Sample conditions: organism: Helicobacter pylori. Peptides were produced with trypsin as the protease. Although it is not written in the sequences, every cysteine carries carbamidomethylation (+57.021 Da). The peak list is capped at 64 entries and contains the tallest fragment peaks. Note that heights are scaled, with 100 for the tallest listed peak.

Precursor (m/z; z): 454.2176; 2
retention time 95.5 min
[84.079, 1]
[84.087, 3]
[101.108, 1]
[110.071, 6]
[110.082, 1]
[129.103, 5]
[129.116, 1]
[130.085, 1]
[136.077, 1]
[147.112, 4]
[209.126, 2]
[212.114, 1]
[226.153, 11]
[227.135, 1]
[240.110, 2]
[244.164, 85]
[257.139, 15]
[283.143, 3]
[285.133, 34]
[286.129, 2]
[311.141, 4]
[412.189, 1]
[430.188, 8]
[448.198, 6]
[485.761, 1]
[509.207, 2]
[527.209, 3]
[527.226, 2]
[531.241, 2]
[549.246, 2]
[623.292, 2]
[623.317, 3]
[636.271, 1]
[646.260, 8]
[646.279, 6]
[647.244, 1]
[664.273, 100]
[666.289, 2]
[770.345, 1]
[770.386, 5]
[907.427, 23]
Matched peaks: y1 +K 147.11, y2 +P 244.16, y5 +YTD 623.29, y6 +F 770.39, b2 +HF 285.13, b3 +Y 448.20, b4 +T 549.25, b5 +D 664.27, y1-H2O 129.10, y1-NH3 130.09, y2-H2O 226.15, y2-NH3 227.14, b3-H2O 430.19, b4-H2O 531.24, b5-H2O 646.26, a2 257.14, a5 636.27, precursor 907.43, internal FY-CO 283.14, internal FY 311.14, internal FYT 412.19, internal FYTD 527.21, imm. K-NH3 84.08, imm. K 101.11, imm. H 110.07, imm. Y 136.08
Match: HFYTDPK
Posterior probability: 99%
Formula: C43H58N10O12
Matched intensity: 92%
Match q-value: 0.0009
Order taken from the database: none